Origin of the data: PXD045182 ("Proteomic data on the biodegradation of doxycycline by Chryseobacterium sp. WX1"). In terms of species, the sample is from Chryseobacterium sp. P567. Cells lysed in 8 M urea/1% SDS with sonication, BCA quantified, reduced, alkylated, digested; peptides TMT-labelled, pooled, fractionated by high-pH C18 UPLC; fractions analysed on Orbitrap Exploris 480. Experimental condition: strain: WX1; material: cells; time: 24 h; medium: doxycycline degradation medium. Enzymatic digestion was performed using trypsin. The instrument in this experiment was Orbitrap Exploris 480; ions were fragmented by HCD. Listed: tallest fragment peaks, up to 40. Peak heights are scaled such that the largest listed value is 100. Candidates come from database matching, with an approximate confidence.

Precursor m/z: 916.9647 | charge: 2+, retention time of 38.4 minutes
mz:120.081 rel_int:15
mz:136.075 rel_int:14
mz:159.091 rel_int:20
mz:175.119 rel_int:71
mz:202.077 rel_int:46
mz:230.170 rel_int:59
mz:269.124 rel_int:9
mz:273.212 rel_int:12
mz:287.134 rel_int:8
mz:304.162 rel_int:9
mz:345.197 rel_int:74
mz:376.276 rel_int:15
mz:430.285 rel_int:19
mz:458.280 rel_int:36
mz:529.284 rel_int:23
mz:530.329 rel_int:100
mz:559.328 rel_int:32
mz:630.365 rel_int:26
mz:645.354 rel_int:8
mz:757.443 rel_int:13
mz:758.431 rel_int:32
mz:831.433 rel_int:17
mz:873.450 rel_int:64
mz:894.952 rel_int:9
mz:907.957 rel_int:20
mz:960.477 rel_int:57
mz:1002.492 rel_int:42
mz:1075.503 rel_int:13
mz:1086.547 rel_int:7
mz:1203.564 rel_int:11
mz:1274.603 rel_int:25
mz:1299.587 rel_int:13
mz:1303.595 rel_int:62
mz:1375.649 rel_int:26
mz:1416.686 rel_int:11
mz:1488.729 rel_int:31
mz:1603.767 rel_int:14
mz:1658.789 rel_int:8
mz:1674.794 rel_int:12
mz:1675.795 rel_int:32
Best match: (tmt)-DLTAQDEWDLLER
How sure: almost certain
Mods: a TMT 6/10/11-plex tag on the N-terminus; Monoisotopic mass: 1831.9155 Da; Mass error: -0.4 ppm; Intensity explained: 78%; Observed mass: 1831.915 Da; Order not fixed by the main ion series: none
Fragment annotation: y1 at 175.119, y2 at 304.162, y4 at 530.329, y5 at 645.354, y6 at 831.433, y7 at 960.477, y8 at 1075.503, y9 at 1203.564, y10 at 1274.603, y11 at 1375.649, y12 at 1488.729, b1 at 345.197, b2 at 458.280, b3 at 559.328, b4 at 630.365, b5 at 758.431, b6 at 873.450, b7 at 1002.492, b9 at 1303.595, b10 at 1416.686, y2-NH3 at 287.134, a2 at 430.285, precursor-H2O²⁺ at 907.957, W immonium at 159.091, whole tag at 230.170